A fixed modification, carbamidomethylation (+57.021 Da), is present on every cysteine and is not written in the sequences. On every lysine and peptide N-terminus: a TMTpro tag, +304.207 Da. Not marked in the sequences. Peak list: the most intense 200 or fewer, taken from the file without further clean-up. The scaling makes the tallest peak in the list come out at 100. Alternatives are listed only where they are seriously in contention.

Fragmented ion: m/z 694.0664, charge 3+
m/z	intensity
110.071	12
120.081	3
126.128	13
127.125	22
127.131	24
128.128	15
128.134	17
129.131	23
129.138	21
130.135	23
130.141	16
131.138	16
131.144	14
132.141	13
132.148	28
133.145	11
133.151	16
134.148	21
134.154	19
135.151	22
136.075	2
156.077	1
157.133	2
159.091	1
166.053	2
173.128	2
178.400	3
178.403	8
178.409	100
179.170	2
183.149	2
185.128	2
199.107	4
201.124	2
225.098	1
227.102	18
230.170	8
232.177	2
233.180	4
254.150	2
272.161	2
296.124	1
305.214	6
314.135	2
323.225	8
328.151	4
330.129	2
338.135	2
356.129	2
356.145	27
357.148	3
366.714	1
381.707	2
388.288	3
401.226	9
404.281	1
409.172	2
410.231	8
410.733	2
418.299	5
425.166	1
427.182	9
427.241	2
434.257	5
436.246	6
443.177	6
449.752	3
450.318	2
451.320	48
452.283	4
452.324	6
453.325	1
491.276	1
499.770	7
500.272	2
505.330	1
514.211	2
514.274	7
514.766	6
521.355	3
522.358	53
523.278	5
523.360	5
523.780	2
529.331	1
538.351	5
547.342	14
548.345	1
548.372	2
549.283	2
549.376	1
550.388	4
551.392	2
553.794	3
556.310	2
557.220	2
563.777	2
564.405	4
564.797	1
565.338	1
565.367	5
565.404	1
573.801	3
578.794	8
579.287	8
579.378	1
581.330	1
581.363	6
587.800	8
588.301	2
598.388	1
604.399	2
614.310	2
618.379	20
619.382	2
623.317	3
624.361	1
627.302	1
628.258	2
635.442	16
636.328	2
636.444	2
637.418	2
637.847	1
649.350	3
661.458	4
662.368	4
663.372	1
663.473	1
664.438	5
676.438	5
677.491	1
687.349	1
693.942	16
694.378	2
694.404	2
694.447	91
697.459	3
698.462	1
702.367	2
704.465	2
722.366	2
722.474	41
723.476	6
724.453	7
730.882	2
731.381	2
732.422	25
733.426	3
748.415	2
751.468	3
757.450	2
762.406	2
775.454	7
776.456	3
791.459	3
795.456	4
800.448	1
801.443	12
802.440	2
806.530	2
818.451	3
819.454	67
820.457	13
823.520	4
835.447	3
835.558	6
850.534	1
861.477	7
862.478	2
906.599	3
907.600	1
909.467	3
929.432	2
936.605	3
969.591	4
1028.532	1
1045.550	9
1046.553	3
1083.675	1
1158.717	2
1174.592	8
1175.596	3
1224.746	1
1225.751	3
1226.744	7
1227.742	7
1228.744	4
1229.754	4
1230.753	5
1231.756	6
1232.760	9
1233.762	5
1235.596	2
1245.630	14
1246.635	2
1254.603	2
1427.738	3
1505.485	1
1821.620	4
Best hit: EIANSPEEAISLAK [near certain]
Precursor error: +3.1 ppm
Backbone bonds with an ion: 12 of 13
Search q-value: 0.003
Source protein: 14-3-3 protein sigma (SFN, P31947)
Residues: 182-195
Measured neutral mass: 2079.177 Da
Order not shown by the fragments: P6-E7
Matched peaks: reporter ion (126.128); reporter ion (127.125); reporter ion (127.131); reporter ion (128.128); reporter ion (128.134); reporter ion (129.131); reporter ion (129.138); reporter ion (130.135); reporter ion (130.141); reporter ion (131.138); reporter ion (131.144); reporter ion (132.141); reporter ion (132.148); reporter ion (133.145); reporter ion (133.151); reporter ion (134.148); reporter ion (134.154); reporter ion (135.151); int. IA-CO (157.133); int. IS-CO (173.128); int. IA (185.128); int. PE-CO (199.107); int. IS (201.124); int. PE (227.102); int. AIS-H2O (254.150); int. AIS (272.161); int. SPE-H2O (296.124); tag ion (305.214); int. SPE (314.135); int. EEA (330.129); int. PEE-H2O (338.135); int. PEE (356.145); int. PEE 13C (357.148); int. PEEA (427.182); b1 (434.257); int. SPEE (443.177); y1 (451.320); y1 13C (452.324); y1 13C2 (453.325); y2-NH3 (505.330); y2 (522.358); y2 13C (523.360); b2-H2O (529.331); b2 (547.342); b2 13C (548.345); b3 (618.379); b3 13C (619.382); int. PEEAIS (627.302); y3 (635.442); y3 13C (636.444); y4-H2O (704.465); y4 (722.474); y4 13C (723.476); b4 (732.422); b4 13C (733.426); a5 (791.459); b5-H2O (801.443); b5-H2O 13C (802.440); b5 (819.454); b5 13C (820.457); y5 (835.558); y6 (906.599); y6 13C (907.600); b7-NH3 (1028.532); b7 (1045.550); b7 13C (1046.553); b8 (1174.592); b8 13C (1175.596); b9 (1245.630); b9 13C (1246.635); b11-H2O (1427.738)

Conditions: Organism(s): Homo sapiens. Conditions of this sample: strain: HCT116; material: cell lysate; extract: soluble fraction after 48-58 °C heat gradient; multiplexed treatments: water control, O-acetyl-ADP-ribose, ADP-ribose, nicotinamide, NAD, AMP (1 mM each). Proteolytic enzyme: trypsin. Peptides were fragmented with HCD and the spectra were recorded on Orbitrap Fusion Lumos.